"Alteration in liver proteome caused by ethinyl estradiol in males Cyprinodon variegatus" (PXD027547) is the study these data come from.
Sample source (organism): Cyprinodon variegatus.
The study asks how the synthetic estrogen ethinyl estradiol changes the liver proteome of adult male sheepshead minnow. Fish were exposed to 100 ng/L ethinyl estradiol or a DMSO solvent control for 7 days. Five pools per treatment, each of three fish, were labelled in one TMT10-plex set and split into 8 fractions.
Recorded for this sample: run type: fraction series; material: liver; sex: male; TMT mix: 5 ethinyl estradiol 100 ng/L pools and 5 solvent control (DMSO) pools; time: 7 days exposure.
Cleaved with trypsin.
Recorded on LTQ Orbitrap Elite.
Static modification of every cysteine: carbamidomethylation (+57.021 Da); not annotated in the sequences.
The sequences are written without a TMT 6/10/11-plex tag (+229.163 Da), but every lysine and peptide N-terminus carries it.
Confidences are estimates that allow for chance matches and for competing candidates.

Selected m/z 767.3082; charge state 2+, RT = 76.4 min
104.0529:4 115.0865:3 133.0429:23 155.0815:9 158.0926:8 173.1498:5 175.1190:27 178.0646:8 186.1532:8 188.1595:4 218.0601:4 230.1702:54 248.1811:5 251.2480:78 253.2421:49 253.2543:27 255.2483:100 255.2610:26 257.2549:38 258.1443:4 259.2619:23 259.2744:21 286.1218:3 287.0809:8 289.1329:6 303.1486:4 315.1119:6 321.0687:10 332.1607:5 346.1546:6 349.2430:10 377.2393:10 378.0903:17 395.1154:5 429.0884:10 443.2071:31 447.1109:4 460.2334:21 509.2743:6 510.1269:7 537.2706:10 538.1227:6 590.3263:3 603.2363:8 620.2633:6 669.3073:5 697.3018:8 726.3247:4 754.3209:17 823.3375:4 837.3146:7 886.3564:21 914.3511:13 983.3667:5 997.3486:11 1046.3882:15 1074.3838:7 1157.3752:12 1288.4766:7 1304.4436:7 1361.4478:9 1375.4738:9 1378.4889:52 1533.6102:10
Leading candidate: FCCGCCPGMR
How sure: 99%
Formula: C57[13C]4H97N18[15N]O17S5
Calculated mass: 1532.6018 Da
Explained intensity: 41%
Backbone bonds with an ion: 7 of 9
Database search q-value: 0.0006
Protein match: Hepcidin-like (A0A3Q2C927)
Position in protein: 70-79
Protein's organism: Cyprinodon variegatus
Neutral mass: 1532.602 Da
Order not shown by the fragments: P7-M9
Matched peaks: 230.17 is whole tag, 443.21 is y4-NH3, 175.12 is y1, 133.04 is immonium C(cam), 886.36 is a5, 460.23 is y4, 378.09 is int. CCG, 754.32 is b4, 1046.39 is a6, 914.35 is b5, 1157.38 is y9, 997.35 is y8, 537.27 is b2, 1533.61 is p, 349.24 is a1, 377.24 is b1, 603.24 is y5-NH3, 158.09 is y1-NH3, 697.30 is b3, 837.31 is y7, 1074.38 is b6, 620.26 is y5, 346.15 is y3-NH3, 315.11 is int. CPG, 289.13 is y2-NH3, 509.27 is a2, 538.12 is int. CCGC, 669.31 is a3, 726.32 is a4, 104.05 is immonium M, 286.12 is int. PGM